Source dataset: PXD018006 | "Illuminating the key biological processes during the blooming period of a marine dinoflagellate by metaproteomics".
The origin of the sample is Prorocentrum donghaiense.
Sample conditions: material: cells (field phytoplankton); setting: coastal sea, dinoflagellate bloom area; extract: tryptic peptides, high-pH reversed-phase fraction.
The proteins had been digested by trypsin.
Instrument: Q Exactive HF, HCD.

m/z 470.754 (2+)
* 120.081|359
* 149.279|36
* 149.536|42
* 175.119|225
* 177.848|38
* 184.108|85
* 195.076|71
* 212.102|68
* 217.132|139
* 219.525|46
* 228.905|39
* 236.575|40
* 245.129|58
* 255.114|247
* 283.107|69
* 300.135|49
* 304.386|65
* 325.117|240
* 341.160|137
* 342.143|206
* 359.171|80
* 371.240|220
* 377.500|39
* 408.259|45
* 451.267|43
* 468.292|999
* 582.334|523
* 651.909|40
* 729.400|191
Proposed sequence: NPFNPPVR
How sure: near certain
Calculated mass: 939.4926 Da | Share of listed intensity explained: 77% | Bond coverage: 5 of 7 | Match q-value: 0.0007
Peak labels: 120.081 -> imm. F; 175.119 -> y_1+; 184.108 -> a_2+; 195.076 -> b_2-NH3+; 212.102 -> b_2+; 217.132 -> internal PF-CO; 245.129 -> internal PF; 341.160 -> b_3-H2O+; 342.143 -> b_3-NH3+; 359.171 -> b_3+; 371.240 -> y_3+; 451.267 -> y_4-NH3+; 468.292 -> y_4+; 582.334 -> y_5+; 729.400 -> y_6+